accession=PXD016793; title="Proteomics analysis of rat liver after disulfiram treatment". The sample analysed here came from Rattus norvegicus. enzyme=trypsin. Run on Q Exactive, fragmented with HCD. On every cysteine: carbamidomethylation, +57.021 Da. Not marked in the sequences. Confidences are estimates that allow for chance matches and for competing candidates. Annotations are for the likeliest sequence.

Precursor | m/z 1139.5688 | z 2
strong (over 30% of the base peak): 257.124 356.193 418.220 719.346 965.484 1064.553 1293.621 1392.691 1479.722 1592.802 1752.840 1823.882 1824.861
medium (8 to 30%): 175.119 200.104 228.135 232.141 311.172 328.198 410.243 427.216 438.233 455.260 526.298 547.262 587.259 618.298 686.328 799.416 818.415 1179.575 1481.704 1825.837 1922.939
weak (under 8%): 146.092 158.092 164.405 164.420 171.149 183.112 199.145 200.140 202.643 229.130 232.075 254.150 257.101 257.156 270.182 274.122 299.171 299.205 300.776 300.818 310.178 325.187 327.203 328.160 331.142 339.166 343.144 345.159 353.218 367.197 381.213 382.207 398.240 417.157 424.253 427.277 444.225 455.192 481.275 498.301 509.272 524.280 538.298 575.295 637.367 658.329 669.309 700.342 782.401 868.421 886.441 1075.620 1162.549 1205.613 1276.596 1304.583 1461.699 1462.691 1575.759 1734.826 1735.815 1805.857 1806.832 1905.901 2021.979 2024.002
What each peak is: 158.092 -> y1-NH3, 171.149 -> VV-CO internal, 175.119 -> y1, 199.145 -> VV internal, 200.104 -> AQ internal, 200.140 -> QV-CO internal, 228.135 -> QV internal, 229.130 -> a3, 232.075 -> AC internal, 232.141 -> y2, 257.124 -> b3, 270.182 -> VVA internal, 274.122 -> CL internal, 299.171 -> AQV internal, 327.203 -> QVV internal, 328.198 -> a4, 331.142 -> VAC internal, 339.166 -> b4-NH3, 345.159 -> ACL internal, 356.193 -> b4, 398.240 -> AQVV internal, 418.220 -> y3, 438.233 -> b5-NH3, 444.225 -> VACL internal, 455.260 -> b5, 498.301 -> a6, 509.272 -> b6-NH3, 526.298 -> b6, 547.262 -> y4, 618.298 -> y5, 669.309 -> b7-NH3, 686.328 -> b7, 719.346 -> y6, 799.416 -> b8, 818.415 -> y7, 886.441 -> b9, 965.484 -> y8, 1064.553 -> y9, 1162.549 -> y10-NH3, 1179.575 -> y10, 1276.596 -> y11-NH3, 1293.621 -> y11, 1392.691 -> y12, 1461.699 -> y13-H2O, 1462.691 -> y13-NH3, 1479.722 -> y13, 1592.802 -> y14, 1734.826 -> y15-H2O, 1735.815 -> y15-NH3, 1752.840 -> y15, 1805.857 -> y16-H2O, 1806.832 -> y16-NH3, 1823.882 -> y16, 1905.901 -> y17-NH3, 1922.939 -> y17
Best match: GAQVVACLSVNDVFVTAEWGR (confidence 99%)
Modifications: only the fixed ones
Monoisotopic mass: 2277.1212 Da
Matched intensity: 78%
Cleavages seen: 18 of 20
Protein's organism: Rattus norvegicus
Order not shown by the fragments: G1-Q3